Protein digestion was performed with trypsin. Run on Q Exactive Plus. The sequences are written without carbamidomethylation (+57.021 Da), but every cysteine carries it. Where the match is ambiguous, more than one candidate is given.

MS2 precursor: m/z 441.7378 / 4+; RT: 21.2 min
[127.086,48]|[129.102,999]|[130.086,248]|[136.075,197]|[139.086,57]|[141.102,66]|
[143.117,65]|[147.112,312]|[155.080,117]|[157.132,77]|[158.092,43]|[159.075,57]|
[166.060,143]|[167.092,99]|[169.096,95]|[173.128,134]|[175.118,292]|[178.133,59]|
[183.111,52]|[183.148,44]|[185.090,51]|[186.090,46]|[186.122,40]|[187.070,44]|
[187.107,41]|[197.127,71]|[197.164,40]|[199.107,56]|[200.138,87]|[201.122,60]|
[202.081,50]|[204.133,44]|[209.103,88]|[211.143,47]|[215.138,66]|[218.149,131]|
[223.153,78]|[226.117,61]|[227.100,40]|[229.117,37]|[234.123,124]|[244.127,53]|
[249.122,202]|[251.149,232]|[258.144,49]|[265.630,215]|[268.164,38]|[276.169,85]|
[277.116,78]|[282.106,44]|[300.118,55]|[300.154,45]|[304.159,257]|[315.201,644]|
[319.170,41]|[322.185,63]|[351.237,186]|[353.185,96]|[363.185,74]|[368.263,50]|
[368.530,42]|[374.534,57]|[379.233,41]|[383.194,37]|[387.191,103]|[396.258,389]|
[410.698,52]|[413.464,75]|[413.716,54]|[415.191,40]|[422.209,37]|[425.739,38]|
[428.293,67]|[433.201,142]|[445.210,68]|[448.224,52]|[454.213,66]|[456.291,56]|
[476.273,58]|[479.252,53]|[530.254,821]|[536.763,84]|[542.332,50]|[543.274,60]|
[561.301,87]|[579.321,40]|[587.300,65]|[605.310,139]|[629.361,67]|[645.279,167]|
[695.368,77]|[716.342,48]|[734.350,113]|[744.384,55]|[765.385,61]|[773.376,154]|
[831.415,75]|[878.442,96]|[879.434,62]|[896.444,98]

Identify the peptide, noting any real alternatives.
  LHAKELDAIKDPEER (confident)

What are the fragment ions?
mz,ion
530.25,y4
175.12,y1
304.16,y2
251.15,b2
265.63,y4^2
645.28,y5
773.38,y6
433.20,y3
387.19,y6^2
536.76,y9^2
223.15,a2
413.46,y14^4
322.19,b3
413.72,y14^4 M+1
479.25,y8^2
300.15,int(LDA)
158.09,y1-NH3
415.19,y3-H2O
579.32,b5
Another precursor seems to contribute: KGPLPSDSNIPAK, 3+, precursor 441.91. Ions: y1 147.11, b2 186.12, y2 218.15, y3 315.20, b4 396.26, y6 629.36, b7 695.37, y7 744.38, y8 831.42, b9 896.44